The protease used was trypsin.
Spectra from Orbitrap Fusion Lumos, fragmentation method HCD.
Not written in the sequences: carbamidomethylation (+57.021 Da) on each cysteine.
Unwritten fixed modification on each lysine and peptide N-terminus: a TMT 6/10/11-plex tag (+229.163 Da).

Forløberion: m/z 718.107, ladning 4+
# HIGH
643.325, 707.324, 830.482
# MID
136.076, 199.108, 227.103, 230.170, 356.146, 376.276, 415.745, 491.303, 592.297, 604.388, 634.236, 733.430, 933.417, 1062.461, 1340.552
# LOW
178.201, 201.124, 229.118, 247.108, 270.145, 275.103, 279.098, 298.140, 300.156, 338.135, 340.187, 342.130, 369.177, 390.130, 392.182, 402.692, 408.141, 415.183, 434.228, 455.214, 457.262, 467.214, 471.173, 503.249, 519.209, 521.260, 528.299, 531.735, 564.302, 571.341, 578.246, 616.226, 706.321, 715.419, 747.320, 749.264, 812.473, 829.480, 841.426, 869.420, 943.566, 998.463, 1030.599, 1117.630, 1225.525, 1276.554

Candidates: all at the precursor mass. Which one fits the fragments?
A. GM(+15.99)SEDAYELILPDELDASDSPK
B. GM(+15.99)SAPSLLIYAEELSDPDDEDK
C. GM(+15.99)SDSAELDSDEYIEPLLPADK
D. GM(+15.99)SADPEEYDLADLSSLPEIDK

Best fit: D

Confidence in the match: 99%
Ions assigned:
b5 707.324
y5 830.482
b5-CH4SO 643.325
y1 376.276
y3 604.388
y2 491.303
int. PE 227.103
b8 1062.461
y4 733.430
b7 933.417
int. PEE 356.146
int. PEEYD 634.236
int. PE-CO 199.108
y5^2 415.745
b4 592.297
imm Y 136.076
cleaved tag 230.170
b10 1340.552
int. LS 201.124
b3 521.260
int. DLA 300.156
int. DL 229.118
b7-CH4SO 869.420
b8-CH4SO 998.463
int. YD 279.098
y4-H2O 715.419
b4-CH4SO 528.299
y7 1030.599
y8 1117.630
b10-CH4SO 1276.554
int. EYD-H2O 390.130
int. DLAD 415.183
y6 943.566
b2 434.228
int. EYD 408.141
int. LPE 340.187
a4 564.302
b9 1225.525
int. PEEYDL 747.320
int. PEID 455.214
int. DPEE 471.173
int. YDL 392.182
int. PEEY 519.209
b3-H2O 503.249
int. DPE 342.130
b3-CH4SO 457.262
y5-H2O 812.473
int. PEE-H2O 338.135